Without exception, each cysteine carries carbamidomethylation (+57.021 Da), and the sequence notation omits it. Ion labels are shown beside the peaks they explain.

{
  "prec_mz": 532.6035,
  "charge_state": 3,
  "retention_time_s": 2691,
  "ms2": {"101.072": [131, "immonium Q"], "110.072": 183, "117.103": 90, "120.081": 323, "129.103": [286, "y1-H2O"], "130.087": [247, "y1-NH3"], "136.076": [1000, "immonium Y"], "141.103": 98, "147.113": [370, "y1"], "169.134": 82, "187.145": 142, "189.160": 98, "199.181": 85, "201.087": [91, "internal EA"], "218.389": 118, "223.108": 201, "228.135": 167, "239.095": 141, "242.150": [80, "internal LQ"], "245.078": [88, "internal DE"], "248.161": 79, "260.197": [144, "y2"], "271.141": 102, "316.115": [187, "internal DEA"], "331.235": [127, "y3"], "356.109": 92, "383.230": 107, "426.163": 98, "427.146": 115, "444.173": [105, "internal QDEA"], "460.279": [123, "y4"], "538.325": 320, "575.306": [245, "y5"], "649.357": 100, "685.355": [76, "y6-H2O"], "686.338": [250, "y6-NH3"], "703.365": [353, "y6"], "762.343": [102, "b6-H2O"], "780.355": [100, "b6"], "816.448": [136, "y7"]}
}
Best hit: DK[GG]GYTTLQDEAIK
Confidence: 0.99
Alternatives: none close
PTMs: a diglycine remnant of ubiquitin on K2
Molecular formula: C68H110N18O26
Calculated monoisotopic mass: 1594.7839 Da
Share of listed intensity explained: 61%
Bonds covered: 7 of 12
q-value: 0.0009
From protein: Unconventional myosin-X (MYO10, Q9HD67)
Position in protein: 1559-1571
Organism: Homo sapiens
Neutral mass: 1594.789 Da
Order not fixed by the main ion series: D1-T6

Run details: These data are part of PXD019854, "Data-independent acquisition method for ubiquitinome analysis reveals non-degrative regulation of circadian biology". The sample material stems from Homo sapiens. Recorded for this sample: strain: U2OS; material: cells; treatment: MG132 (proteasome inhibitor); dose: 10 µM; time: 4 h; medium: DMEM with 10% fetal bovine serum; extract: diGly (K-ε-GG) antibody enrichment; fraction: pool P2. Digestion was done with trypsin. Fragmentation: HCD; instrument: Q Exactive.